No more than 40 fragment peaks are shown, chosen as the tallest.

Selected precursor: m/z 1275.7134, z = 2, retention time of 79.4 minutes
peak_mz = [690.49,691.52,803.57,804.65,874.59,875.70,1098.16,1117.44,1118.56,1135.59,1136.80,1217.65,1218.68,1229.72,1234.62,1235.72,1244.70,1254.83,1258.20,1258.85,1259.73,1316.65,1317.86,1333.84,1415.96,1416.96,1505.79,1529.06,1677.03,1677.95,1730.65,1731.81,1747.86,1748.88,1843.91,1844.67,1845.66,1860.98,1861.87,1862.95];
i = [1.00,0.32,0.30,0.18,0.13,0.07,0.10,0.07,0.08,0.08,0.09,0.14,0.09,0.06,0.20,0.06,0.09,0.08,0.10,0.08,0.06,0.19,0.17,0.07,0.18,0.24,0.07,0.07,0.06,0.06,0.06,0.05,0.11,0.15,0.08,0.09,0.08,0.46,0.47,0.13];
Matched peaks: 690.49 y6, 803.57 y7 +L, 874.59 y8 +A, 1217.65 y11 +DDL, 1316.65 y12 +V, 1415.96 y13 +V, 1529.06 y14 +I, 1135.59 b10, 1234.62 b11 +V, 1333.84 b12 +V, 1677.03 b15 +DDL, 1747.86 b16 +A, 1860.98 b17 +L, 1117.44 b10-H2O, 1118.56 b10-NH3, 1843.91 b17-NH3, 691.52 y6 isotope, 804.65 y7 isotope, 875.70 y8 isotope, 1218.68 y11 isotope, 1235.72 b11 isotope, 1677.95 b15 isotope, 1861.87 b17 isotope
Top hit: ENIPLENVLIVVDDLALPFGTLR [probable, 90%]
Intensity explained: 72% | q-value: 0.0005 | Protein: Peptidyl-tRNA hydrolase (pth, Q89YZ2) | Species: Bacteroides thetaiotaomicron | Residues the ladder does not order: E1-L9, D13-L15, P18-R23

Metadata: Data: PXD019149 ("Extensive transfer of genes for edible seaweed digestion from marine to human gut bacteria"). Organism: Bacteroides thetaiotaomicron. Bacteroides thetaiotaomicron strain 3731 was grown on seaweed-derived carrageenan or galactose as the sole carbon source, in triplicate. Soluble, secreted and membrane proteomes were enriched and analysed by LC-MS/MS to find proteins used in seaweed polysaccharide degradation. Sample conditions: strain: 3731. Digestion protease: trypsin. Spectra from LTQ Orbitrap Classic, fragmentation method CID. Fragments were measured at unit resolution, so match them within 0.5 m/z.